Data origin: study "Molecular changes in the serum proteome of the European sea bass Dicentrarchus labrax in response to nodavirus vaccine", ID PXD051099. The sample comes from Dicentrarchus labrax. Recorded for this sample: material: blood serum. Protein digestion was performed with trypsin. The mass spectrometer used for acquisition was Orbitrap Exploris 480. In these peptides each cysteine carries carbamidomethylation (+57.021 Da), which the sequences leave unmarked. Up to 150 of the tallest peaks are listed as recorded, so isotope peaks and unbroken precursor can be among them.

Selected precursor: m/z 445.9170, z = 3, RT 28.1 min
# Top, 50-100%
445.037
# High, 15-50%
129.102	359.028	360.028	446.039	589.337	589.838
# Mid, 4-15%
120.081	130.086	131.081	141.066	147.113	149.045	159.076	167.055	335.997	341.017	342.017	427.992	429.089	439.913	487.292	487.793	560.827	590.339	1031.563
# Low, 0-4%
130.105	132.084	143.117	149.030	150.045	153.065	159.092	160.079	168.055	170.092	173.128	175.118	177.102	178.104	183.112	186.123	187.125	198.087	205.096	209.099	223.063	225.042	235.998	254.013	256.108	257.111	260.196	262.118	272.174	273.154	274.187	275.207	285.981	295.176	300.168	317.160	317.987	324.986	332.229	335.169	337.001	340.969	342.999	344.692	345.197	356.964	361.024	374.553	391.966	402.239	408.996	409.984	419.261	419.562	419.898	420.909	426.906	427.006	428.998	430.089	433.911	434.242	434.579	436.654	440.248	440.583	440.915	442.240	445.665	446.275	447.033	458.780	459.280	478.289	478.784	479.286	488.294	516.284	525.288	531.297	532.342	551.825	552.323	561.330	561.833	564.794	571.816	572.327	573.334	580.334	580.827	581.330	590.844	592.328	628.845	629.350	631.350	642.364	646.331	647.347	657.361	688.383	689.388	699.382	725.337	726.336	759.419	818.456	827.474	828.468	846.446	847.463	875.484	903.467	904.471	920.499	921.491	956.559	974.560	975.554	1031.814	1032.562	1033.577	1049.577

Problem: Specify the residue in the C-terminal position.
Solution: Lysine, i.e. K.

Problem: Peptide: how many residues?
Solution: 13 amino acid residues.

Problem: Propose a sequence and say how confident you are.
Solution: GTGFGIRDLSGKK, probability 0.99

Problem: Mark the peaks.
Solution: 120.081 -> immonium F, 129.102 -> y1-H2O, 130.086 -> y1-NH3, 130.105 -> y1-H2O M+1, 131.081 -> a2, 132.084 -> a2 M+1, 141.066 -> b2-H2O, 147.113 -> y1, 159.076 -> b2, 160.079 -> b2 M+1, 198.087 -> b3-H2O, 262.118 -> internal GFG, 273.154 -> internal SGK, 275.207 -> y2, 332.229 -> y3, 402.239 -> y7 2+, 419.261 -> y4, 426.906 -> y12 3+, 439.913 -> parent-H2O 3+, 440.248 -> parent-H2O 3+ M+1, 440.583 -> parent-H2O 3+ M+2, 440.915 -> parent-H2O 3+ M+3, 442.240 -> internal GIRD, 458.780 -> y8 2+, 459.280 -> y8 2+ M+1, 478.289 -> y9-H2O 2+, 478.784 -> y9-NH3 2+, 479.286 -> y9-NH3 2+ M+1, 487.292 -> y9 2+, 487.793 -> y9 2+ M+1, 488.294 -> y9 2+ M+2, 532.342 -> y5, 551.825 -> y10-H2O 2+, 560.827 -> y10 2+, 561.330 -> y10 2+ M+1, 561.833 -> y10 2+ M+2, 580.334 -> y11-H2O 2+, 580.827 -> y11-NH3 2+, 581.330 -> y11-NH3 2+ M+1, 589.337 -> y11 2+, 589.838 -> y11 2+ M+1, 590.339 -> y11 2+ M+2, 590.844 -> y11 2+ M+3, 631.350 -> y12-NH3 2+, 956.559 -> y9-NH3